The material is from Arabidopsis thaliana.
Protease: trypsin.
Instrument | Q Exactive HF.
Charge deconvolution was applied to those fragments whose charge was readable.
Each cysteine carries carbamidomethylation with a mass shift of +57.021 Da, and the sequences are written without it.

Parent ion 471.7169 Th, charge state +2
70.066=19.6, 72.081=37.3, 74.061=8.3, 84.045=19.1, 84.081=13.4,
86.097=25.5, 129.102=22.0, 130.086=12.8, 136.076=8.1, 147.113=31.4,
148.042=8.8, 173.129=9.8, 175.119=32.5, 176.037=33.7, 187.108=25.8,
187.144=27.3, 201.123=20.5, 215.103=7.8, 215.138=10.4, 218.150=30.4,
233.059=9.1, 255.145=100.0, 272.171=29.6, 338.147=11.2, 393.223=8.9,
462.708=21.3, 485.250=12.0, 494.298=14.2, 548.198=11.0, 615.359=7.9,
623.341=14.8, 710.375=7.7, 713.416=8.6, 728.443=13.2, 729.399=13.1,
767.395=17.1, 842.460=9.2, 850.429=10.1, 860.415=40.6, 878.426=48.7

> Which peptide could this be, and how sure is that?
1. (+27.99)-M(+15.99)GSEYLAK: 90%

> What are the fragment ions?
ion	m/z
E-18 immonium	84.045
K-17 immonium	84.081
L/I immonium	86.097
y1-18	129.102
y1-17	130.086
Y immonium	136.076
y1	147.113
a1	148.042
b1	176.037
y2-17	201.123
y2	218.150
b2	233.059
prec-18^2+	462.708
y4	494.298
b5-64	548.198
y5	623.341
y6	710.375
y7	767.395

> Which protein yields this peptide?
Phragmoplastin DRP1C (DRP1C, Q8LF21), residues 279 to 286 (not unique: other genes encoding it, 8).